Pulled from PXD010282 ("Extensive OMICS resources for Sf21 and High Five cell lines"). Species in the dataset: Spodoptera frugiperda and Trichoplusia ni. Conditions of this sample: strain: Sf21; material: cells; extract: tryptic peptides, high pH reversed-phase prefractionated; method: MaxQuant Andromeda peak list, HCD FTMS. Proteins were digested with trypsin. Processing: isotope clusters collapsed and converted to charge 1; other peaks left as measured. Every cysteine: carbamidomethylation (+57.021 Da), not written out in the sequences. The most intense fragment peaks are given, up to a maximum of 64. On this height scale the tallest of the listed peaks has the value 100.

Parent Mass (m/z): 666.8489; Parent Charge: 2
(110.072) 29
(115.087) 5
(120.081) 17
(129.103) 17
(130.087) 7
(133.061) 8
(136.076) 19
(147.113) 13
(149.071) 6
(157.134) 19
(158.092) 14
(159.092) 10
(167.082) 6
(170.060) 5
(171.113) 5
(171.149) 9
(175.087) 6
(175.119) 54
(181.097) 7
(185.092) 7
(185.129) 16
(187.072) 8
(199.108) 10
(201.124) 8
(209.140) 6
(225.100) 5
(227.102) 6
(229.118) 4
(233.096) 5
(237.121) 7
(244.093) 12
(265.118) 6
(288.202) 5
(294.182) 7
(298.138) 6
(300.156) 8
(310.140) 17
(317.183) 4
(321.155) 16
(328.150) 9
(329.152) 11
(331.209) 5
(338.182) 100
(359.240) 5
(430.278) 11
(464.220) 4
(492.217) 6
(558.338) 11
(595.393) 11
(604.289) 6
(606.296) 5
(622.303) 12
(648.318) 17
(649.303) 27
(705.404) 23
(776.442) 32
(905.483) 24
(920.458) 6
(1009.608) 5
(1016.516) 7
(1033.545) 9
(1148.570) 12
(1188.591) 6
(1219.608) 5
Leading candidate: LADQEAFQAALR
Estimated confidence: very strong
PTMs: none; Molecular formula: C58H93N17O19; Calculated mass: 1331.6834 Da; Matched intensity: 35%; Order not fixed by the main ion series: none
Interpreted peaks: y(1) (175.119), y(2) (288.202), y(3) (359.240), y(4) (430.278), y(5) (558.338), y(6) (705.404), y(7) (776.442), y(8) (905.483), y(9) (1033.545), y(10) (1148.570), y(11) (1219.608), b(2) (185.129), b(3) (300.156), y(1)-NH3 (158.092), y(9)-NH3 (1016.516), a(2) (157.134), Imm-F (120.081)